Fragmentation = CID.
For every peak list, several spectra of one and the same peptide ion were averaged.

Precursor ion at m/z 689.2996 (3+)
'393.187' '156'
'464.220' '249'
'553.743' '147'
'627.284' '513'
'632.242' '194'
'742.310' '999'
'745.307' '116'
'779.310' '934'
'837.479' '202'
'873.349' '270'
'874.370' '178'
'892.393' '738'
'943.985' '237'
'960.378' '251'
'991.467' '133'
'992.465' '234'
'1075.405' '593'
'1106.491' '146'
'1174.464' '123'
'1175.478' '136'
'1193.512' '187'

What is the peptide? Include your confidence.
SKDDADFLVDSMDYAMSR - high

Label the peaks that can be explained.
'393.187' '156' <y3>
'464.220' '249' <y4>
'553.743' '147' <b10^2+>
'627.284' '513' <y5>
'632.242' '194' <b6>
'742.310' '999' <y6>
'745.307' '116' <?>
'779.310' '934' <b7>
'837.479' '202' <?>
'873.349' '270' <y7>
'874.370' '178' <?>
'892.393' '738' <b8>
'943.985' '237' <?>
'960.378' '251' <y8>
'991.467' '133' <b9>
'992.465' '234' <?>
'1075.405' '593' <y9>
'1106.491' '146' <b10>
'1174.464' '123' <y10>
'1175.478' '136' <y10 isotope>
'1193.512' '187' <b11>

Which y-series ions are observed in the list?
y3, y4, y5, y6, y7, y8, y9 and y10.

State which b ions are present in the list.
b6, b7, b8, b9, b10 and b11.

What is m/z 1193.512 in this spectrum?
The signal at m/z 1193.512 corresponds to b11, namely the first 11 residues (SKDDADFLVDS), charge 1+.